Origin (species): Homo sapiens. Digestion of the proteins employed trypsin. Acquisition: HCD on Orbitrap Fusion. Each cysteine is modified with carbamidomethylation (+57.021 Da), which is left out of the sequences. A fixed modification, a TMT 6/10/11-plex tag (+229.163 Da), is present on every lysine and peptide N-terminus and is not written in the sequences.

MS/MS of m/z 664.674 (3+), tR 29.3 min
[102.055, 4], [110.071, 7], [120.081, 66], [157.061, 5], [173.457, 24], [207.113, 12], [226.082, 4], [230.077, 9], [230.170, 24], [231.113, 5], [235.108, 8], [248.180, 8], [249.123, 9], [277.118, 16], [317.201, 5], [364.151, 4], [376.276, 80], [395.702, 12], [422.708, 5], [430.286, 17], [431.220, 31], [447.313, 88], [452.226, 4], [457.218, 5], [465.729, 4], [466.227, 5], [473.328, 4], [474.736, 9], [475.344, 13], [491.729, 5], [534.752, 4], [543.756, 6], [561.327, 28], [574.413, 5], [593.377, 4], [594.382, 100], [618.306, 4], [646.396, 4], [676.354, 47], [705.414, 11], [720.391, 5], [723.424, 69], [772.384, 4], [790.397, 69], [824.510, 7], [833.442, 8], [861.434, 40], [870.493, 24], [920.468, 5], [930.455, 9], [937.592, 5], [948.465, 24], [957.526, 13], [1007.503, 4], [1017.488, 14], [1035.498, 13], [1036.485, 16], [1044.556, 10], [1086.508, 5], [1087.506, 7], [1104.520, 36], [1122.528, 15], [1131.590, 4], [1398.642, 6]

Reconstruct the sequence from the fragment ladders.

For the precursor at m/z 664.674 in charge state 3+, the neutral mass is 1991.000 Da.

In the y series, reading runs from the C-terminus and begins at water plus a proton (19.018):
y1 376.276: +357.258 = K(+229.16)
y2 447.313: +71.037 = A
y3 594.382: +147.069 = F
y4 723.424: +129.042 = E
y5 870.493: +147.069 = F
y6 957.526: +87.033 = S
y7 1044.556: +87.030 = S
y8 1131.590: +87.034 = S
From the end of the y ladder to the whole peptide (MH+): 860.42 = a gap, left open

b ladder as read from the N-terminus, with a proton (1.007) as the base:
b1 317.201: +316.194 = S with the terminal +229.16
b2 430.286: +113.085 = L/I
b3 561.327: +131.041 = M
b4 676.354: +115.027 = D
b5 790.397: +114.043 = N
b6 861.434: +71.037 = A
b7 948.465: +87.031 = S
b8 1035.498: +87.033 = S
b9 1122.528: +87.030 = S
b11 1398.642: +276.114 = maybe E + F; order not shown
MH+ - H2O - last b ion: 575.35 = a gap, left open

The assignment is SLMDNASSSFEFAK, and calculation gives its mass as 1991.008 Da. Note that the steps do not separate L from I.

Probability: 0.90
Assigned peaks: {"376.276": "y1 +K", "447.313": "y2 +A", "594.382": "y3 +F", "723.424": "y4 +E", "870.493": "y5 +F", "957.526": "y6 +S", "1044.556": "y7 +S", "1131.590": "y8 +S", "317.201": "b1 +S", "430.286": "b2 +L", "561.327": "b3 +M", "676.354": "b4 +D", "790.397": "b5 +N", "861.434": "b6 +A", "948.465": "b7 +S", "1035.498": "b8 +S", "1122.528": "b9 +S", "1398.642": "b11 +FE", "705.414": "y4-H2O", "772.384": "b5-H2O", "930.455": "b7-H2O", "1017.488": "b8-H2O", "1104.520": "b9-H2O", "833.442": "a6", "920.468": "a7", "1007.503": "a8", "207.113": "int. SF-CO", "230.077": "int. DN", "235.108": "int. SF", "249.123": "int. FE-CO", "277.118": "int. FE", "364.151": "int. SFE", "102.055": "imm(E)", "120.081": "imm(F)", "230.170": "cleaved tag"}